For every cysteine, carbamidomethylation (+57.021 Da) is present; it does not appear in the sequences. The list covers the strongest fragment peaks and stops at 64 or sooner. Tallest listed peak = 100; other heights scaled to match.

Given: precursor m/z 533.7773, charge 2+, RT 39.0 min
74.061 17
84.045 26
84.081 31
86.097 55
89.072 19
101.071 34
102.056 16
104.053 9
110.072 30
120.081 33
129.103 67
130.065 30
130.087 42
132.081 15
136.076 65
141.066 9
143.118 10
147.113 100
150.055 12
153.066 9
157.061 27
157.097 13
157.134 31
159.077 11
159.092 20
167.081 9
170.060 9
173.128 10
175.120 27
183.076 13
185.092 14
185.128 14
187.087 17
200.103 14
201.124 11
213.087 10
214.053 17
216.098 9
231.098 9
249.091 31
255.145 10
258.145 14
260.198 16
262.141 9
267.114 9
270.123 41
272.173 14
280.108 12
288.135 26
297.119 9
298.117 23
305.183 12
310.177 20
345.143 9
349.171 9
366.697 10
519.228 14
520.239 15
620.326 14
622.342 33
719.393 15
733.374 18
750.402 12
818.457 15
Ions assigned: 147.113 = y1 +K, 305.183 = y3 +AS, 620.326 = y6 +TVD, 719.393 = y7 +V, 818.457 = y8 +V, 249.091 = b2 +TM(ox), 129.103 = y1-H2O, 130.087 = y1-NH3, 185.092 = b2-CH4SO, 74.061 = a1, 84.081 = K-NH3 immonium, 104.053 = M immonium
Top candidate: TM(ox)VVTVDASK
Conf.: almost certain, 99%
Could also be: nothing close
Mods: oxidation on M2 | Molecular formula: C44H79N11O17S | Source protein: Tripeptidyl-peptidase 2 (tpp-2, Q09541) | Protein positions: 653-662 | Organism: Caenorhabditis elegans | Measured neutral mass: 1065.540 Da

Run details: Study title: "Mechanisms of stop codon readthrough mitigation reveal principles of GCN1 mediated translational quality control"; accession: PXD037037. The study's record names Caenorhabditis elegans and Homo sapiens. Peptides were generated by digestion with trypsin. How were the spectra acquired? On Q Exactive HF, using HCD.